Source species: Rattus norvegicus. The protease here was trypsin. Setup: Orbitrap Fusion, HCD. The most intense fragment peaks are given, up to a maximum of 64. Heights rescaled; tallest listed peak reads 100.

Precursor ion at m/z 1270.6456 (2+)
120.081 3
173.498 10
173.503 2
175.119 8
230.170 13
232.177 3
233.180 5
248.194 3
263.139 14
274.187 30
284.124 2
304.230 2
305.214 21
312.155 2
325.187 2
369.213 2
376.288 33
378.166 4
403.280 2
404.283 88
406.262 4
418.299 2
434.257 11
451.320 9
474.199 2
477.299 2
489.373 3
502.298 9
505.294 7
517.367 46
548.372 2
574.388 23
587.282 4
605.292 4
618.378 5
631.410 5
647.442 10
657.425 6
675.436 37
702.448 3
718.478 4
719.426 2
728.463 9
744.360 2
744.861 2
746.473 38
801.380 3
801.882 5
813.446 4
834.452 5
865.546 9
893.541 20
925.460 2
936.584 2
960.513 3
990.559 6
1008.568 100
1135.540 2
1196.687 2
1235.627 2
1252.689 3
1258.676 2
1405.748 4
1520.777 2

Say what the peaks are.
| m/z | ion |
|---|---|
| 175.119 | y(1) |
| 274.187 | y(2) |
| 502.298 | y(4) |
| 813.446 | y(7) |
| 960.513 | y(8) |
| 1258.676 | y(11) |
| 1405.748 | y(12) |
| 1520.777 | y(13) |
| 434.257 | b(1) |
| 505.294 | b(2) |
| 618.378 | b(3) |
| 719.426 | b(4) |
| 834.452 | b(5) |
| 1135.540 | b(8) |
| 406.262 | a(1) |
| 477.299 | a(2) |
| 120.081 | Imm-F |
| 305.214 | cleaved tag |

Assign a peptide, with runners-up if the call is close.
1. [+304.2071]-EALTDADDFGLQFPVDLDVR (99%)